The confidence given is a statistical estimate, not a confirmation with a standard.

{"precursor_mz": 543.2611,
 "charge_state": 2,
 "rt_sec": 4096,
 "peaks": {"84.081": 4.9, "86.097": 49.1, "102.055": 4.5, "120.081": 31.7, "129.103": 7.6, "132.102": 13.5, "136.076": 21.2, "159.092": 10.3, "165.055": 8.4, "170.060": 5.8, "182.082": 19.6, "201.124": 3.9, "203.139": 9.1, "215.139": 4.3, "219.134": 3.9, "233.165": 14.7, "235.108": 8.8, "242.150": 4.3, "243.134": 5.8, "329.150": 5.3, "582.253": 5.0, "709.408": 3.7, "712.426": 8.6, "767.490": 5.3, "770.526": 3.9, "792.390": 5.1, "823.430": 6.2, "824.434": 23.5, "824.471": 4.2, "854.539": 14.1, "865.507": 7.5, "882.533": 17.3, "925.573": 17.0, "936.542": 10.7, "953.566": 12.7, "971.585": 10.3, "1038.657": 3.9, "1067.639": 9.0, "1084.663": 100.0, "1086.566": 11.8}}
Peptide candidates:
  TELGNELFY, 90%
Mods: none
Calculated mass: 1084.5077 Da
Share of listed intensity explained: 25%
Protein match: Sphingosine-1-phosphate phosphatase 1 (SGPP1, Q9BX95)
Order taken from the database: T1-L7
Identified fragments: 182.08 y1, 329.15 y2, 86.10 immonium L/I, 102.06 immonium E, 120.08 immonium F, 136.08 immonium Y

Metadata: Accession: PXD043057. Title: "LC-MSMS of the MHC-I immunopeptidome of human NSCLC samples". The sample was obtained from Homo sapiens. Recorded for this sample: material: lung tumor tissue; clinical group: non-small cell lung carcinoma; extract: MHC class I immunoprecipitation (W6/32), eluted peptides. The peptides were not produced by a protease digestion step. Instrument of acquisition: orbitrap.